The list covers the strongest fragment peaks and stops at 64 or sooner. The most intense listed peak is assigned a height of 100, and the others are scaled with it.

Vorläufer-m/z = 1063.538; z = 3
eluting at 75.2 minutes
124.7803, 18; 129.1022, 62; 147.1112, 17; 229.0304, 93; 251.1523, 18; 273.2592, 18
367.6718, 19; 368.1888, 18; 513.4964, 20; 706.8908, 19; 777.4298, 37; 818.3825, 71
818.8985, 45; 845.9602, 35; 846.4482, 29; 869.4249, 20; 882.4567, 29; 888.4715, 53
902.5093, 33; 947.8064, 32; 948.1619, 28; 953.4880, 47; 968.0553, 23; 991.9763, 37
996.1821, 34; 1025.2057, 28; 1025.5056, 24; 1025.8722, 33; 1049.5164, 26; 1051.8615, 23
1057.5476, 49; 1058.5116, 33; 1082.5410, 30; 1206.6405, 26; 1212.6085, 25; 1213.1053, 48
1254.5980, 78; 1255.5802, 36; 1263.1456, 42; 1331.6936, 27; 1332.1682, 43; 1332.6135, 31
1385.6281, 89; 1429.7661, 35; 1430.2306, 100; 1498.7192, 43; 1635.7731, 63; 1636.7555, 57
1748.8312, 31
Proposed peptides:
#1 NSKPVHTTILN[Deamidated]PHIHLMGDESAC[Carbamidomethyl]IAYIR (0.80)
#2 anything else (0.20)
Precursor neutral mass: 3187.592 Da
Peak assignments: 1430.2306 -> y25 2+, 1385.6281 -> y12, 1254.5980 -> y11, 818.3825 -> y14 2+, 1635.7731 -> y14, 1057.5476 -> prec-H2O 3+, 1213.1053 -> y21 2+, 953.4880 -> y8, 1332.1682 -> y23 2+, 1498.7192 -> y13, 991.9763 -> y17 2+, 777.4298 -> b14 2+, 845.9602 -> b15 2+, 902.5093 -> b16 2+, 1748.8312 -> y15, 1082.5410 -> y9, 1049.5164 -> y18 2+, 1206.6405 -> b11, 251.1523 -> int HI

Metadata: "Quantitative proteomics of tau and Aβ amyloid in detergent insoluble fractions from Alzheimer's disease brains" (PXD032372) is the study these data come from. Origin (species): Homo sapiens. Sample details: material: frontal cortex; clinical group: Alzheimer's disease. Proteolysis was carried out with trypsin. These are HCD spectra acquired on Orbitrap Eclipse.